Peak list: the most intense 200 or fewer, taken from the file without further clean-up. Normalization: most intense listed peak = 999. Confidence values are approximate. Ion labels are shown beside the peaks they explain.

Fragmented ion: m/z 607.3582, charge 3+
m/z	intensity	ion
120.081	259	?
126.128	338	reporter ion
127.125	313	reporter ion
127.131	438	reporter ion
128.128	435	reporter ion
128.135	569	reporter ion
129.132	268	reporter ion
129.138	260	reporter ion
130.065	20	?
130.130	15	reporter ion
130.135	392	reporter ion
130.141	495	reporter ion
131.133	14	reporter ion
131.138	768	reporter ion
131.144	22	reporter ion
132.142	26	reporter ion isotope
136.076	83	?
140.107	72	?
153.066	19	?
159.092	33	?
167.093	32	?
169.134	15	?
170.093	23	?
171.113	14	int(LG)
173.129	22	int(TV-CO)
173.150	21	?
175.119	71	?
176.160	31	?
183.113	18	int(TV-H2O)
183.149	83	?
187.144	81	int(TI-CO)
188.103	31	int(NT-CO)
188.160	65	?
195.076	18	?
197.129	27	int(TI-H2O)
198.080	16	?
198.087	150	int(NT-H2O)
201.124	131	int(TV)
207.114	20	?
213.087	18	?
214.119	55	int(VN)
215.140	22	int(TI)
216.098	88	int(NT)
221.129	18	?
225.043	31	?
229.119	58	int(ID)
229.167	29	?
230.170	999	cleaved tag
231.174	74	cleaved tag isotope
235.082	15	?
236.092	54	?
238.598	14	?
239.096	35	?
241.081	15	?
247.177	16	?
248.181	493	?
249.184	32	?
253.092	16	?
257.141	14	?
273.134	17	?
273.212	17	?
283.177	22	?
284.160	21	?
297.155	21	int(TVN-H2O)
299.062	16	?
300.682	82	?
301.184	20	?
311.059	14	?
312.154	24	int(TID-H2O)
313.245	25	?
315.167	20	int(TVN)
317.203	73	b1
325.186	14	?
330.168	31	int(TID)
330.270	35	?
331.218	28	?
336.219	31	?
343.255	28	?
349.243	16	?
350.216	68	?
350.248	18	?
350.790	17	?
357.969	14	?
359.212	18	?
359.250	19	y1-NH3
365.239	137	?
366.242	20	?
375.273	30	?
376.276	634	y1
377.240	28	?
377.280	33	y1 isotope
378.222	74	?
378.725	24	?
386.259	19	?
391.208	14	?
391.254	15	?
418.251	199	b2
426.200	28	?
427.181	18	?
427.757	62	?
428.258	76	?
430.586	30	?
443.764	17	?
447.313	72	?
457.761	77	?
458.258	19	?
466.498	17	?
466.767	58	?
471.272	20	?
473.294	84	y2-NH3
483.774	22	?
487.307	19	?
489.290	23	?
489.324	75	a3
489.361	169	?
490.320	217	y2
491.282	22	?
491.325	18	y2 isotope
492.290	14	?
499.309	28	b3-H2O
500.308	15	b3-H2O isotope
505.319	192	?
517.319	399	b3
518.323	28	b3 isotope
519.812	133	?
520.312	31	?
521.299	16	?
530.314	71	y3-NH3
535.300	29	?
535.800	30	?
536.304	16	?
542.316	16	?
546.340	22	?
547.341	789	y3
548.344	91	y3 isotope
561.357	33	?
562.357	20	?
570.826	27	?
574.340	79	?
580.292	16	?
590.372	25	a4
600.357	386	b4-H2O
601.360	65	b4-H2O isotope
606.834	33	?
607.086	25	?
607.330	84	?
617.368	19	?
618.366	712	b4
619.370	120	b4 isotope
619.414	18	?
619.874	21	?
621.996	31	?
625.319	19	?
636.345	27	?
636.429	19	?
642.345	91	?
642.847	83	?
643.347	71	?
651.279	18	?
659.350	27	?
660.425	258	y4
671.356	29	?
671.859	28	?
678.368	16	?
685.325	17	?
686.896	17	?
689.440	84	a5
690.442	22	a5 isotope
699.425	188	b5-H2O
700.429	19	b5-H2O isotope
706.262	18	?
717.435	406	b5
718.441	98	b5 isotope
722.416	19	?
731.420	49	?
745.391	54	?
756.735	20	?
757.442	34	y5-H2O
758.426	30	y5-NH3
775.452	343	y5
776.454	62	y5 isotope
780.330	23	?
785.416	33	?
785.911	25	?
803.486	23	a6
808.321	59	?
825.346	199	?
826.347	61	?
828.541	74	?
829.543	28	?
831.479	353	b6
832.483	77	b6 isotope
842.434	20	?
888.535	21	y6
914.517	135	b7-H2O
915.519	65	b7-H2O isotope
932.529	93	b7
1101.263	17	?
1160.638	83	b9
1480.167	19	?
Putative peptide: [+229.1629]-STVTVNTIDLGNK[+229.1629] (near certain)
Modified residues: a TMT 6/10/11-plex tag on the N-terminus and a TMT 6/10/11-plex tag on K13
Formula: C73[13C]8H140N18[15N]2O26
Error: +3.9 ppm
From protein: Inositol 1,4,5-trisphosphate-gated calcium channel ITPR2 (ITPR2, Q14571)
Measured neutral mass: 1819.053 Da
Residues the ladder does not order: none

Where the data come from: The analysed material came from Homo sapiens. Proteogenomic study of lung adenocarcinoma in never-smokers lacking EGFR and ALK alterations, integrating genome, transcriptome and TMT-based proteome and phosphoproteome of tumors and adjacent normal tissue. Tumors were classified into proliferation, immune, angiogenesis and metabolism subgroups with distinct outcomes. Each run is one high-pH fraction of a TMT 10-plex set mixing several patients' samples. Sample conditions: material: lung tissue; clinical group: never-smoker lung adenocarcinoma without EGFR or ALK alteration; extract: tryptic peptides, high-pH reversed-phase fraction, global proteome; fraction: 1. The proteins had been digested by trypsin. Instrument = Q Exactive; fragmentation = HCD.